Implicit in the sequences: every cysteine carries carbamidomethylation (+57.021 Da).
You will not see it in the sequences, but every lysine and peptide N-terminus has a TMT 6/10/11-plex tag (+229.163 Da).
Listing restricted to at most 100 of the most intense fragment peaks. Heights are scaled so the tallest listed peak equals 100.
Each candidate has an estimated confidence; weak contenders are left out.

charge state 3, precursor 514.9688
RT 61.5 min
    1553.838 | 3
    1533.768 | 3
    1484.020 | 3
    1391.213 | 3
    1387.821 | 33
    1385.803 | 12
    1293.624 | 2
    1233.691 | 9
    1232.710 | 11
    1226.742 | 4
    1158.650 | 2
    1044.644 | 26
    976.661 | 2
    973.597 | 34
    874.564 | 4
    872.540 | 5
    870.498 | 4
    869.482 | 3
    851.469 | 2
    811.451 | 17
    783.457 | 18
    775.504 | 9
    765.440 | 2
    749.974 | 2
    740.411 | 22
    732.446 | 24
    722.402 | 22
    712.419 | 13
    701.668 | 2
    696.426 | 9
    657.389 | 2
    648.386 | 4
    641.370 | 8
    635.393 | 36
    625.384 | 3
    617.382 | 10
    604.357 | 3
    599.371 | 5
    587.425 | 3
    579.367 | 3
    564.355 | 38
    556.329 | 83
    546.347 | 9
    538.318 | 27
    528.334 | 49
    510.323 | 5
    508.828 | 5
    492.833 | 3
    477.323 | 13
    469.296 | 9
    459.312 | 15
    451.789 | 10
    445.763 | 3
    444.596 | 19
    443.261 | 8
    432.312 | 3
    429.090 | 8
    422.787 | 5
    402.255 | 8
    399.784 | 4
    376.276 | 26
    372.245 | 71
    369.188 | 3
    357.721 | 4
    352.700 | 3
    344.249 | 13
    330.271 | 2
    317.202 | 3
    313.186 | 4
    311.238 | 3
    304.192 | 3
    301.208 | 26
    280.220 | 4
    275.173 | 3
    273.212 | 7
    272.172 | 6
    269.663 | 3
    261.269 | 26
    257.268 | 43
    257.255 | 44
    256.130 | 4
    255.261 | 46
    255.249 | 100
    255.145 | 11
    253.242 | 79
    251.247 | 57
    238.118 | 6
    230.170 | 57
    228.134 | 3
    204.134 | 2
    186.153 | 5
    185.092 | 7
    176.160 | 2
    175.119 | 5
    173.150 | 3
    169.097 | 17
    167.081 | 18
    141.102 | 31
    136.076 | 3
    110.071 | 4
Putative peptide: AAPSPSAPASTK (almost certain)
PTMs: only the fixed ones
Formula: C62[13C]8H117N15[15N]2O21
Monoisotopic mass: 1541.8819 Da
Matched intensity: 43%
Cleavages seen: 11 of 11
Fragment assignments: {"b4": 556.329, "b2": 372.245, "tag ion": 230.170, "a4": 528.334, "y3": 564.355, "y4": 635.393, "b4-H2O": 538.318, "y1": 376.276, "b1": 301.208, "y5": 732.446, "b6-H2O": 722.402, "b6": 740.411, "a7": 783.457, "b7": 811.451, "y2-H2O": 459.312, "a6": 712.419, "a2": 344.249, "y2": 477.323, "y4-H2O": 617.382, "y3-H2O": 546.347, "b3": 469.296, "a1": 273.212, "int(APS-H2O)": 238.118, "y5-H2O++": 357.721, "int(APS)": 256.130, "y7++": 445.763}
Further peaks fit a co-eluting peptide: SKEVAAINPR (3+, m/z 514.99): y1 175.119, y2 272.172, y6 641.370, y8 869.482, b6 1044.644, y9 1226.742

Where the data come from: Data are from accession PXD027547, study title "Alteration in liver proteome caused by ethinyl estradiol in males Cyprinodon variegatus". Sampled organism(s): Cyprinodon variegatus. Experimental condition: run type: fraction series; material: liver; sex: male; TMT mix: 5 ethinyl estradiol 100 ng/L pools and 5 solvent control (DMSO) pools; time: 7 days exposure. Proteins were digested with trypsin. The mass spectrometer used for acquisition was LTQ Orbitrap Elite.